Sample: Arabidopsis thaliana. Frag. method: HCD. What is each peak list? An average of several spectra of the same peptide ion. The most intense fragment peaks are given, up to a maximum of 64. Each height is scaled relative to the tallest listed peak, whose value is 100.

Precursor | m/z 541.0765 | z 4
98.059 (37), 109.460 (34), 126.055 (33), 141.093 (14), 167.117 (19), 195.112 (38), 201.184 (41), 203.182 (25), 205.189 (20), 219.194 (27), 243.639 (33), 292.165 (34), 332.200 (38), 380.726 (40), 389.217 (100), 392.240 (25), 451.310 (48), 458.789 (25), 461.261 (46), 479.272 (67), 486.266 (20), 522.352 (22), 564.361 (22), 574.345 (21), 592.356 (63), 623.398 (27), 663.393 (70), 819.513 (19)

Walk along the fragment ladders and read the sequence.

Precursor at m/z 541.0765 and 4+, hence neutral mass 2160.277 Da.

The y ions, taken from the C-terminus, build up from water plus a proton (19.018):
y1 451.310: +432.292 = K(+304.21)
y2 522.352: +71.042 = A
y3 623.398: +101.046 = T
y5 819.513: +196.115 = perhaps P + V (order unknown)
What is left from the last y ion to MH+: 1341.77 = an unread stretch

b ions: N-terminus first, starting mass one proton (1.007):
b1 392.240: +391.233 = S with the terminal +304.21
b2 479.272: +87.032 = S
b3 592.356: +113.084 = L/I
b4 663.393: +71.037 = A

b 663.393 plus y 819.513 differs from the neutral mass plus two protons by 679.39 = an unread stretch

Combined: (itraq8)-SSLA[679.39 Da][196.115 Da]TAK(itraq8). These steps give only the mass of each gap. Mass does not tell L from I, so L stands for either.

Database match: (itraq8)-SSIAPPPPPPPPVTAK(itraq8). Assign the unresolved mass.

679.39 Da is PPPPPPP, whose residues add up to 679.369.
196.115 Da is PV, whose residues add up to 196.121.
Its calculated mass is 2160.277 Da, and the precursor gives 2160.277.

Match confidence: very high
Explained peaks: PP-CO internal = 167.12, PP internal = 195.11, PPP internal = 292.17, PPPP internal = 389.22, b1 = 392.24, y1 = 451.31, y6++ = 458.79, b2-H2O = 461.26, b2 = 479.27, PPPPP internal = 486.27, y2 = 522.35, a3 = 564.36, b3-H2O = 574.35, b3 = 592.36, y3 = 623.40, b4 = 663.39, y5 = 819.51